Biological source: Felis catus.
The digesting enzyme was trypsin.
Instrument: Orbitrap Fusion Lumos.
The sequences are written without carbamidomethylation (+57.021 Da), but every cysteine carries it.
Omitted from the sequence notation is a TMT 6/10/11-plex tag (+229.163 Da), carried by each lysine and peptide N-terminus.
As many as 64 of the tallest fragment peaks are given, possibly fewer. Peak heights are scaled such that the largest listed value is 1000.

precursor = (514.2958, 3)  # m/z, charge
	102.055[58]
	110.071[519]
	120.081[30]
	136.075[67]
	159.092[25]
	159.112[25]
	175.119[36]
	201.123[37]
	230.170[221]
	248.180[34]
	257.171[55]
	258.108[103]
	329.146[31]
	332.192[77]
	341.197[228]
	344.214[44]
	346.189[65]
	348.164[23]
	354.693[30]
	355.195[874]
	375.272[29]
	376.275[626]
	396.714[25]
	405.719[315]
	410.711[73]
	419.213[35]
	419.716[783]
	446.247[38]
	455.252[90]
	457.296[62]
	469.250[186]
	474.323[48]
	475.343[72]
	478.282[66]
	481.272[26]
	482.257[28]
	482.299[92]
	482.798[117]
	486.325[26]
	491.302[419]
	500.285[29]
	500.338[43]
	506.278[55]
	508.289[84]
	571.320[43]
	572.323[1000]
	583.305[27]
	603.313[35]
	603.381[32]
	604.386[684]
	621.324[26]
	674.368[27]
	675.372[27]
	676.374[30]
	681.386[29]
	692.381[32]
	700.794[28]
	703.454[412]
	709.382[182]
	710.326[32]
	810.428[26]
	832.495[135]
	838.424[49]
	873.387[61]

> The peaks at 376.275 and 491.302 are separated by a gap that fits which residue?
Delta = 115.027; match: aspartate (D) (residue mass 115.027).

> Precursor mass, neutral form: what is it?
M = (m/z − 1.00728) × 3 = 1539.866 Da.

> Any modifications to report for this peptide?
No, none.

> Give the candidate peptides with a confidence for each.
NLDHEVLDK (secure, 99%)

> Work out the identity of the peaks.
b3 at 572.323; b4 2+ at 355.195; b5 2+ at 419.716; y3 at 604.386; y1 at 376.275; imm H at 110.071; y2 at 491.302; y4 at 703.454; intact tag at 230.170; b6 2+ at 469.250; b4 at 709.382; y5 at 832.495; prec-H2O 3+ at 508.289; b5-H2O 2+ at 410.711; b4-H2O 2+ at 346.189; b2 at 457.296; imm E at 102.055; b5 at 838.424; b1 at 344.214; a4 at 681.386; b8 2+ at 583.305; a5 at 810.428

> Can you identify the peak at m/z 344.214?
The signal at m/z 344.214 is annotated b1: the first residue (N), charge 1+.

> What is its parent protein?
Sulfotransferase (SULT1C4, A0ABI7VZS8), residues 221 to 229.

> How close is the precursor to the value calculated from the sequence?
The mass error is -0.4 ppm, as the calculated m/z is 514.2960.